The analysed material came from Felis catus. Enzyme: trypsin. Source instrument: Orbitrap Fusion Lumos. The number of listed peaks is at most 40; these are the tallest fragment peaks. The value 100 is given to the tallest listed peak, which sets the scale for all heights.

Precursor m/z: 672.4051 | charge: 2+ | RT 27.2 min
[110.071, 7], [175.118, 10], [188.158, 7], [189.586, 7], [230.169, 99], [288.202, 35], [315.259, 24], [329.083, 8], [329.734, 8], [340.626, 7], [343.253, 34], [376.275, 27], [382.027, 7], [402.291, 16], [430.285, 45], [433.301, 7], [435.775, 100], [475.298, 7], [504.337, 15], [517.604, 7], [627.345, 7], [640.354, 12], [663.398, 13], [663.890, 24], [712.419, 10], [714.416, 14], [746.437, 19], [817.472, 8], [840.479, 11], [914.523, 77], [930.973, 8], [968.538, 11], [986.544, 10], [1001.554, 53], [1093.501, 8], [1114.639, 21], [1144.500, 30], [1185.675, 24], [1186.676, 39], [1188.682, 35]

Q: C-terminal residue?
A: Lysine (K)

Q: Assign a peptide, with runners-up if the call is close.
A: (+229.16)-LSPANQQK(+229.16)
Conf.: high

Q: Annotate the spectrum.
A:
- whole tag, 230.169
- a1, 315.259
- b1, 343.253
- y1, 376.275
- a2, 402.291
- b2, 430.285
- y2, 504.337
- precursor-18^2, 663.398
- precursor-17^2, 663.890
- b5, 712.419
- y4, 746.437
- y5, 817.472
- b6, 840.479
- y6, 914.523
- b7, 968.538
- y7, 1001.554

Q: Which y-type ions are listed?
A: y1, y2, y4, y5, y6 and y7.

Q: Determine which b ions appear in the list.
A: b1, b2, b5, b6 and b7.